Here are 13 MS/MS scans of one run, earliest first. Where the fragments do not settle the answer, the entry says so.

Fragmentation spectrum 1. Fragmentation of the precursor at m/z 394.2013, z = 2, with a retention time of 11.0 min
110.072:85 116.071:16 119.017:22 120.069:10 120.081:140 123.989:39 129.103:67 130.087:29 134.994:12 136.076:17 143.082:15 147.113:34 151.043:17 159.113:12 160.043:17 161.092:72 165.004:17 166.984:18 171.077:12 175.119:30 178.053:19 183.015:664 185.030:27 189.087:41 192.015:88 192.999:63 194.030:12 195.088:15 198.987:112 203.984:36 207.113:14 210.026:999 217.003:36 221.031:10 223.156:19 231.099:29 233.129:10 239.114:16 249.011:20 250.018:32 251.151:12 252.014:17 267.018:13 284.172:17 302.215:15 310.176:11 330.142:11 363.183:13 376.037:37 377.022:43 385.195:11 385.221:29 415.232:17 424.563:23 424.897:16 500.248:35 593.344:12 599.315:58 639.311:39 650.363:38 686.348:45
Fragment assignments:
147.113: y1
284.172: y2
385.221: y3
500.248: y4
599.315: y5
686.348: y6
189.087: b2
129.103: y1-H2O
130.087: y1-NH3
171.077: b2-H2O
161.092: a2
385.195: precursor-H2O²⁺
110.072: imm. H
Likeliest peptide: TSVDTHK, highly likely, 90%
Modified residues: none
Calculated mass: 786.3872 Da
Cleavages seen: 6 of 6
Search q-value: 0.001
Observed mass: 786.388 Da
Termini: one end was not made by the enzyme

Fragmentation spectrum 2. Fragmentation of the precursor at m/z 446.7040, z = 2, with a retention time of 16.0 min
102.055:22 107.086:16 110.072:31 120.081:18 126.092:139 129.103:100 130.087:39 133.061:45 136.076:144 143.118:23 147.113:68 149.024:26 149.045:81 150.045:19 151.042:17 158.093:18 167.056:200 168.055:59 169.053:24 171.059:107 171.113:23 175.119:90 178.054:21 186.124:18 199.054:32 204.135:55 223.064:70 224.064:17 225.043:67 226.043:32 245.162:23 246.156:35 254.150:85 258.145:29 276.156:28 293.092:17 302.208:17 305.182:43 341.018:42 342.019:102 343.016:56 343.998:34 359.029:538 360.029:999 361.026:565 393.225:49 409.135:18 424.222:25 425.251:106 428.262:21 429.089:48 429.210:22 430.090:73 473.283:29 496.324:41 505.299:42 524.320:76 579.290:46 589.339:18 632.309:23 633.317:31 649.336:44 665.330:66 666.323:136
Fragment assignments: none
Likeliest peptide: no confident match
Observed mass: 891.393 Da

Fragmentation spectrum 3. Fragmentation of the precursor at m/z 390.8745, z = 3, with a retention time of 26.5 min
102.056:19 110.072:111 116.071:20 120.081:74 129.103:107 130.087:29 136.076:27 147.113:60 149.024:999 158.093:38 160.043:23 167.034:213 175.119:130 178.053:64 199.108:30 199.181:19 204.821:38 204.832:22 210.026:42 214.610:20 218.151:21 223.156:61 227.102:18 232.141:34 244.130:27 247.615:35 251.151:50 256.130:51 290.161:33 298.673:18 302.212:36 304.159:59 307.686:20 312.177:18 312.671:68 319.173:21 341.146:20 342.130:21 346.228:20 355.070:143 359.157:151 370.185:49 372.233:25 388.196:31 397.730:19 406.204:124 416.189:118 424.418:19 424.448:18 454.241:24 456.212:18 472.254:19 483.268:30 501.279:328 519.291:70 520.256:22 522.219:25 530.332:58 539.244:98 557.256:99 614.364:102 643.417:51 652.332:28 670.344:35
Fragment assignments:
175.119: y1
232.141: y2
319.173: y3
388.196: y4
501.279: y5
614.364: y6
307.686: y6²⁺
244.130: b2
359.157: b3
456.212: b4
557.256: b5
670.344: b6
158.093: y1-NH3
370.185: y4-H2O
483.268: y5-H2O
397.730: y8-H2O²⁺
227.102: b2-NH3
341.146: b3-H2O
342.130: b3-NH3
539.244: b5-H2O
652.332: b6-H2O
Likeliest peptide: KDDPTLLS[-18.0106]SGR, more likely than not, 70%
Observed mass: 1169.602 Da

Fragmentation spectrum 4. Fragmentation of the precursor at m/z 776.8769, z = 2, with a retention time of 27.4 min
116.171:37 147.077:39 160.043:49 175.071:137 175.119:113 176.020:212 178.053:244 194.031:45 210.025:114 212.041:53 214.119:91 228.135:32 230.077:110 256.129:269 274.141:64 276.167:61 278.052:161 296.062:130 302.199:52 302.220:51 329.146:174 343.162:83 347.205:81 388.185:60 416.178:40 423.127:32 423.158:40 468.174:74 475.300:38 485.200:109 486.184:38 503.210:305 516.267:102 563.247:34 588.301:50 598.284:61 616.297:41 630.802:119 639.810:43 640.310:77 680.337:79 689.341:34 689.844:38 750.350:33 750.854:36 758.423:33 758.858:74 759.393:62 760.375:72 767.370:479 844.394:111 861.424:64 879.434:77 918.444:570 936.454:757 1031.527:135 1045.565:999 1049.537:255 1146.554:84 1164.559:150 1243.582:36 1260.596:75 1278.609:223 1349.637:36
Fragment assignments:
175.119: y1
1049.537: y9
214.119: b2
329.146: b3
416.178: b4
503.210: b5
1031.527: y9-H2O
516.267: y9-H2O²⁺
485.200: b5-H2O
486.184: b5-NH3
388.185: a4
767.370: precursor-H2O²⁺
Likeliest peptide: NVDSSGNKSVLM[+15.9949]ER at M+1, less likely, 35%
Observed mass: 1551.739 Da (M+1 peak)

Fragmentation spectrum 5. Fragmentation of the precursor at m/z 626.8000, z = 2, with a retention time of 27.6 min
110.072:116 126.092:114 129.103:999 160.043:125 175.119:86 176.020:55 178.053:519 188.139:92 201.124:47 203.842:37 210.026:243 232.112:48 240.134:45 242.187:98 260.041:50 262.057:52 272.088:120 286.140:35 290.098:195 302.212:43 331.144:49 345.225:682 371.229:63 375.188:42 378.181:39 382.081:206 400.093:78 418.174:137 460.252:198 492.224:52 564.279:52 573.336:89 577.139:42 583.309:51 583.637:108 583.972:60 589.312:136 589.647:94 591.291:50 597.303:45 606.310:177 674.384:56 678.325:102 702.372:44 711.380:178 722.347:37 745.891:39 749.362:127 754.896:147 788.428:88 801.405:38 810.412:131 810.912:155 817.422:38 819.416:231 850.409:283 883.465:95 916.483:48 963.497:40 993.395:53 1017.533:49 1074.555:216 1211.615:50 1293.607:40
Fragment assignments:
378.181: y3
492.224: y4
591.291: y5
678.325: y6
749.362: y7
375.188: y7²⁺
850.409: y8
963.497: y9
290.098: b3
129.103: y1-H2O
201.124: y2-NH3
272.088: b3-H2O
Likeliest peptide: SSDITASVNC[+57.0215]AK, highly likely, 90%
Modified residues: carbamidomethylation on C10
Calculated mass: 1251.5765 Da
Cleavages seen: 7 of 11
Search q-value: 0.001
Observed mass: 1251.585 Da
Termini: one end was not made by the enzyme

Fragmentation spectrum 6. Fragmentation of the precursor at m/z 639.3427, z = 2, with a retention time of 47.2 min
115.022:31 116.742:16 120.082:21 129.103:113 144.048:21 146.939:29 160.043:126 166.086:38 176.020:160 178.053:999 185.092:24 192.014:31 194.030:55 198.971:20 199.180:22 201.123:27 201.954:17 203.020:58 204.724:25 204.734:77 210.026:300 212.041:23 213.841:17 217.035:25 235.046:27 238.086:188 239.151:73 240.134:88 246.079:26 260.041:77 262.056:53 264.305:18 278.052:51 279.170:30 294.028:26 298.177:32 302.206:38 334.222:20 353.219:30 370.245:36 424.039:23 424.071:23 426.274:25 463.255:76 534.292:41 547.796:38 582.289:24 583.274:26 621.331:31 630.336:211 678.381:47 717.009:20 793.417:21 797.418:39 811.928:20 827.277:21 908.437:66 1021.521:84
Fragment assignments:
166.086: y1
279.170: y2
463.255: y4
678.381: y6
793.417: y7
908.437: y8
1021.521: y9
370.245: b3
239.151: b2-H2O
240.134: b2-NH3
353.219: b3-NH3
582.289: b5-H2O
583.274: b5-NH3
797.418: b7-H2O
547.796: b10-H2O²⁺
630.336: precursor-H2O²⁺
298.177: PSL internal
426.274: KPSL internal
120.082: imm. F
Likeliest peptide: QKLDDSKPSLF, almost certain, 99%
Modified residues: none
Calculated mass: 1276.6663 Da
Cleavages seen: 7 of 10
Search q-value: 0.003
Observed mass: 1276.671 Da
Termini: one end was not made by the enzyme

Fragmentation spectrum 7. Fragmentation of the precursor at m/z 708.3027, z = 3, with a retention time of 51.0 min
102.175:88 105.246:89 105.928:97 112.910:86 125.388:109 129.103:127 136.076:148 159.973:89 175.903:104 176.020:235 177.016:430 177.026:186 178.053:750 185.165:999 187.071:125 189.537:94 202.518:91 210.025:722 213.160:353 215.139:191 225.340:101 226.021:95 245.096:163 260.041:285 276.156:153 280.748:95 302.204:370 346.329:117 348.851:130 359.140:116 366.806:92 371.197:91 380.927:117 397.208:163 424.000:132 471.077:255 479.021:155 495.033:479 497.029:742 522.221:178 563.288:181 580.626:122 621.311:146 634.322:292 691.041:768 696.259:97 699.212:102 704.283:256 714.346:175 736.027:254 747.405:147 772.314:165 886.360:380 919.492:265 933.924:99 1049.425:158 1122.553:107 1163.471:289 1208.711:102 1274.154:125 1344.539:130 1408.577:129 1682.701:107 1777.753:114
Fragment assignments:
276.156: y2
522.221: y4
772.314: y6
886.360: y7
1049.425: y8
1163.471: y9
704.283: y11²⁺
213.160: b2
714.346: b8
129.103: y1-H2O
185.165: a2
359.140: NPM[+15.9949] internal
136.076: imm. Y
Likeliest peptide: LVGGGESNPM[+15.9949]NYNSYMDEK at M+2, highly likely, 90%
Modified residues: oxidation on M10
Calculated mass: 2119.8827 Da
Cleavages seen: 8 of 18
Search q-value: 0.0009
Observed mass: 2121.886 Da (M+2 peak)

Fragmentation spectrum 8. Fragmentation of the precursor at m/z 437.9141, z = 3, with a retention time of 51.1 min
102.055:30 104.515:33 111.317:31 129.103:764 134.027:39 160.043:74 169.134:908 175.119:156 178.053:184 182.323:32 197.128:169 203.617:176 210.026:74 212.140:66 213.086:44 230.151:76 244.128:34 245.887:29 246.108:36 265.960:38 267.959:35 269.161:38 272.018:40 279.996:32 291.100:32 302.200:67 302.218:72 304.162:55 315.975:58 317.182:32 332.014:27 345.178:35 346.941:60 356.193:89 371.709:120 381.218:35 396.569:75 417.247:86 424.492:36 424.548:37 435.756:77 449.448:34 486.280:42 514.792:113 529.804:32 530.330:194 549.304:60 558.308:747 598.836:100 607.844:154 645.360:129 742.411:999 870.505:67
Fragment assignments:
175.119: y1
304.162: y2
417.247: y3
530.330: y4
645.360: y5
742.411: y6
371.709: y6²⁺
870.505: y7
435.756: y7²⁺
486.280: y8²⁺
514.792: y9²⁺
558.308: y10²⁺
607.844: y11²⁺
197.128: b2
549.304: y10-H2O²⁺
598.836: y11-H2O²⁺
169.134: a2
212.140: TK-H2O internal
213.086: PD internal
230.151: TK internal
244.128: VSG internal
246.108: SGT internal
345.178: VSGT internal
102.055: imm. E
Likeliest peptide: PVSGTKPDLIER, almost certain, 99%
Modified residues: none
Calculated mass: 1310.7194 Da
Cleavages seen: 11 of 11
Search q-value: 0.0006
Observed mass: 1310.720 Da
Termini: one end was not made by the enzyme

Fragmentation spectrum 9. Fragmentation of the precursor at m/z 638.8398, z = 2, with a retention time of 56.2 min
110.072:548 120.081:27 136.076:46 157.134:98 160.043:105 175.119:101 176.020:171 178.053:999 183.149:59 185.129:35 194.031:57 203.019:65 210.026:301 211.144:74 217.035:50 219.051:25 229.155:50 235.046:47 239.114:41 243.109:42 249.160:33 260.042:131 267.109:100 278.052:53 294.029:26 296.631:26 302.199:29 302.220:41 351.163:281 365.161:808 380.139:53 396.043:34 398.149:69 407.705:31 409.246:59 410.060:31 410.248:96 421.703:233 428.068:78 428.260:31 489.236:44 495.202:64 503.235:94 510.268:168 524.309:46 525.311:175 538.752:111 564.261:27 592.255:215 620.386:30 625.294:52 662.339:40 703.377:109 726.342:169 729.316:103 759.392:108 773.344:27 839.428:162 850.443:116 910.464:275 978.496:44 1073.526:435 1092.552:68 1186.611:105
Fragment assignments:
175.119: y1
703.377: y6
850.443: y7
978.496: y8
1092.552: y9
185.129: b2
157.134: a2
120.081: imm. F
Likeliest peptide: AINQFTQALDR, about even, 45%
Observed mass: 1275.665 Da

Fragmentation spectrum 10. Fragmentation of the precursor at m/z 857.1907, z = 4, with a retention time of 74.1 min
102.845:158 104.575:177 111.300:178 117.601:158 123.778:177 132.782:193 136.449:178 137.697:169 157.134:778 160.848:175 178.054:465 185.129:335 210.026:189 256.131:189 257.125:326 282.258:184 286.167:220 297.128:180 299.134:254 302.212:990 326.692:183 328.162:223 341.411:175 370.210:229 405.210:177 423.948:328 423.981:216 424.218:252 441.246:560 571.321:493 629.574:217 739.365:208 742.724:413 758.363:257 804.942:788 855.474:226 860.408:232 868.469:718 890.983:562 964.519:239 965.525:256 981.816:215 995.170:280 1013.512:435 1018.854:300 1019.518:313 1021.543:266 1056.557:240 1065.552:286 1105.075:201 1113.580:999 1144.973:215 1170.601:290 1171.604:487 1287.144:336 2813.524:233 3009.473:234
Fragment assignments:
405.210: y4
804.942: y15²⁺
890.983: y17²⁺
964.519: y18²⁺
1021.543: y19²⁺
1113.580: y21²⁺
742.724: y21³⁺
1170.601: y22²⁺
995.170: y28³⁺
1018.854: y29³⁺
185.129: b2
370.210: b4
441.246: b5
1105.075: y21-NH3²⁺
424.218: b5-NH3
157.134: a2
256.131: APS internal
257.125: GQA internal
299.134: PSN internal
Likeliest peptide: AIGQAPSNLTMNPSNFATPQTHKLDSVVVNSGK at M+2, highly likely, 85%
Modified residues: none
Calculated mass: 3422.7253 Da
Cleavages seen: 10 of 32
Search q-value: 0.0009
Observed mass: 3424.734 Da (M+2 peak)

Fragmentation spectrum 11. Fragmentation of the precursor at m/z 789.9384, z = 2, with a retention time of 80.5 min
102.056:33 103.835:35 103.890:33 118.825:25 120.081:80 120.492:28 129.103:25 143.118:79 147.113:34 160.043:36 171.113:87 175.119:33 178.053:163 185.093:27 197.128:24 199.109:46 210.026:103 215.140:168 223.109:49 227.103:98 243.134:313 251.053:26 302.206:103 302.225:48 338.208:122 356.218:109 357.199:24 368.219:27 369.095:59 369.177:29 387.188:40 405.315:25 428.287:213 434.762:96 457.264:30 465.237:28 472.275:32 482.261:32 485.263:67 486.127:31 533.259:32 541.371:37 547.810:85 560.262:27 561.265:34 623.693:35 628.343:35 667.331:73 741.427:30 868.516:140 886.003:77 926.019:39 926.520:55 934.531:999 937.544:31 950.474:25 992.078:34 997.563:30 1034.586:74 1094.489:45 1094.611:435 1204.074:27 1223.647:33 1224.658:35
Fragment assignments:
147.113: y1
428.287: y4
541.371: y5
868.516: y8
434.762: y8²⁺
997.563: y9
1094.611: y10
547.810: y10²⁺
1223.647: y11
243.134: b2
356.218: b3
485.263: b4
129.103: y1-H2O
338.208: b3-H2O
102.056: a1
215.140: a2
457.264: a4
667.331: PEPTEI internal
1224.658: y11 M+1
Likeliest peptide: EILEPEPTEIPALK, almost certain, 99%
Modified residues: none
Calculated mass: 1577.8552 Da
Cleavages seen: 8 of 13
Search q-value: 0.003
Observed mass: 1577.862 Da
Termini: one end was not made by the enzyme

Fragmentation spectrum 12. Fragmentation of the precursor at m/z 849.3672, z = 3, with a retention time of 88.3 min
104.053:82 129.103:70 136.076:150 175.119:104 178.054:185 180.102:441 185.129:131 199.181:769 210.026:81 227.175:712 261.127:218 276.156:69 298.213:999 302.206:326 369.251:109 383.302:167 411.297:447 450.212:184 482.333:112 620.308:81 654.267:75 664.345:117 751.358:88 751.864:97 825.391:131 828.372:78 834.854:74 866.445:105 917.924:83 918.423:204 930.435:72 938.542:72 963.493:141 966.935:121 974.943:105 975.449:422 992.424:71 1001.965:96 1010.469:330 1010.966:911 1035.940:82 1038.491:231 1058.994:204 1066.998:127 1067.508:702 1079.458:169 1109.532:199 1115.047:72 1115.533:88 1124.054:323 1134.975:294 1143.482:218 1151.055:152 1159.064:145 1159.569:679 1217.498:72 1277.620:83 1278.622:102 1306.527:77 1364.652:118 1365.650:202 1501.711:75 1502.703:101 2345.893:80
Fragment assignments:
276.156: y2
620.308: y5
866.445: y7
1038.491: y9
1109.532: y10
834.854: y15²⁺
992.424: y18²⁺
1035.940: y19²⁺
1079.458: y20²⁺
1143.482: y21²⁺
261.127: b2
1306.527: b12
129.103: y1-H2O
1134.975: y21-NH3²⁺
104.053: imm. M
136.076: imm. Y
Likeliest peptide: IM[+15.9949]QSSSEVGYDAMAGDFVNMVEK with a sodium ion in place of a proton (+21.982 Da) (unlocalised), highly likely, 90%
Observed mass: 2545.080 Da

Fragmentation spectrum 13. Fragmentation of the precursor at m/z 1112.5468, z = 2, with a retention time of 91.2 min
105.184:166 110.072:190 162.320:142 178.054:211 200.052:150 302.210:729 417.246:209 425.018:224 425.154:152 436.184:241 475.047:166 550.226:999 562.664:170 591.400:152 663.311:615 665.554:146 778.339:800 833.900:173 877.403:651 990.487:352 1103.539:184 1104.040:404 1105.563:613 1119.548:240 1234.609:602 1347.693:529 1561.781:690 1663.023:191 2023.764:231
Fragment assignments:
417.246: y3
1119.548: y9
877.403: b7
990.487: b8
1103.539: precursor-NH3²⁺
1104.040: precursor-NH3²⁺ M+1
Likeliest peptide: RM[+15.9949]KTSEQINENIC[+57.0215]VSLER at M+1, about even, 55%; or NSKRTHEHEITMPNQM[+15.9949]VR, less likely, 10%; or RM[+15.9949]KTSEQIN[+0.9840]ENIC[+57.0215]VSLER, less likely, 5%
Observed mass: 2223.079 Da (M+1 peak)

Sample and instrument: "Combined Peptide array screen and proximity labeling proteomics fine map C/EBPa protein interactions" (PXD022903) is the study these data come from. Biological source: Homo sapiens. Conditions of this sample: strain: NB4; material: cells; extract: neutravidin pulldown of biotinylated proteins; method: BioID, label-free DDA, Q Exactive HF-X. For digestion, trypsin was used. How were the ions fragmented? By HCD.